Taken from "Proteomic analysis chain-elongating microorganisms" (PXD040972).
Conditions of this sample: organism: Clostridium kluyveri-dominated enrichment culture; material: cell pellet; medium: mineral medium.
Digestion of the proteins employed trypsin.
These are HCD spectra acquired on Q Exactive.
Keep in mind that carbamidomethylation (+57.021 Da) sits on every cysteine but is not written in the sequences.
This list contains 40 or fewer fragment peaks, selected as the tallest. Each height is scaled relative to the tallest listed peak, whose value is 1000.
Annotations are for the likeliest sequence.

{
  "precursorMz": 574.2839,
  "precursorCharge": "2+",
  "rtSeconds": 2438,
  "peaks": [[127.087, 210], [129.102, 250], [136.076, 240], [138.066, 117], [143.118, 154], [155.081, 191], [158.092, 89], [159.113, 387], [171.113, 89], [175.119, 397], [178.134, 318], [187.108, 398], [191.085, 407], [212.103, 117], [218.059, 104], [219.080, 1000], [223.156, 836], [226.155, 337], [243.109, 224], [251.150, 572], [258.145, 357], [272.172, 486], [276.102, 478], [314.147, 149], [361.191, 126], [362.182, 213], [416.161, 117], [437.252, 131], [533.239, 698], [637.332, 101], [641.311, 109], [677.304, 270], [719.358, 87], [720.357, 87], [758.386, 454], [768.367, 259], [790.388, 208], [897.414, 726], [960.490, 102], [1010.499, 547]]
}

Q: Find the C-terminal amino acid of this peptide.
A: Arginine (R)

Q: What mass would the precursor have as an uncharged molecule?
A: A neutral mass of 1146.553 Da follows from (m/z − 1.00728) × 2.

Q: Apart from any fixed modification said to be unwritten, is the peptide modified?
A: No, there is none to report.

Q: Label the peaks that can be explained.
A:
m/z 175.119: y1 +R
m/z 437.252: y3 +YV
m/z 637.332: y5 +AE
m/z 768.367: y6 +M
m/z 897.414: y7 +E
m/z 1010.499: y8 +L
m/z 251.150: b2 +HL
m/z 158.092: y1-NH3
m/z 362.182: b3-H2O
m/z 223.156: a2
m/z 136.076: imm. Y

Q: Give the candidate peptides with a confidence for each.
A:
1. HLEMAEYVR | confident

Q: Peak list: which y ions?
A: y1, y3, y5, y6, y7 and y8.

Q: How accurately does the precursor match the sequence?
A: That is an error of +3.5 ppm, since the calculated m/z is 574.2819.